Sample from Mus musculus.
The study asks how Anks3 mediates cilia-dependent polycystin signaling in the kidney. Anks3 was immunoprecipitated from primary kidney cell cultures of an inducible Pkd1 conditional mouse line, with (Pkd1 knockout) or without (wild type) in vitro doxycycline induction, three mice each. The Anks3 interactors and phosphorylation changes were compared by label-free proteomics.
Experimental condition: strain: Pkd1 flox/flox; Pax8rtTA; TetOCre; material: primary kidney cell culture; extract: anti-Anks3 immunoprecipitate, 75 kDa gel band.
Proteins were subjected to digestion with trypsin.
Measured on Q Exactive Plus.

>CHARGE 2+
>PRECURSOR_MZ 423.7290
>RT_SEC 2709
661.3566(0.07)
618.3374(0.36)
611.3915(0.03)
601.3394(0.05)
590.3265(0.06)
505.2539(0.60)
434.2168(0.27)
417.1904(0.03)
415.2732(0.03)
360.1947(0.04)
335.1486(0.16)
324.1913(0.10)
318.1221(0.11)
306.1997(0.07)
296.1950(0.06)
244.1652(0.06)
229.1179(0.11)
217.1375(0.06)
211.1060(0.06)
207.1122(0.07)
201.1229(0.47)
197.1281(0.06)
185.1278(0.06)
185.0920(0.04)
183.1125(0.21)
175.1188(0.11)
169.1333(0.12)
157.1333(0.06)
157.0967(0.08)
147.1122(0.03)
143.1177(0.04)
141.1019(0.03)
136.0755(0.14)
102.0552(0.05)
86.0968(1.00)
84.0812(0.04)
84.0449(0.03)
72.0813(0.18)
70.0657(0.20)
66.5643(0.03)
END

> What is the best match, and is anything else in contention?
EVIAVC[Carbamidomethyl]R, firm, 98%

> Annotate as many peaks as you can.
ion	m/z
immonium V	72.08
immonium E-H2O	84.04
immonium L/I	86.10
a1	102.06
IA-CO internal	157.13
y1	175.12
IA internal	185.13
a2	201.12
b2-H2O	211.11
b2	229.12
y2-NH3	318.12
b3-H2O	324.19
y2	335.15
y3-NH3	417.19
y3	434.22
y4	505.25
y5	618.34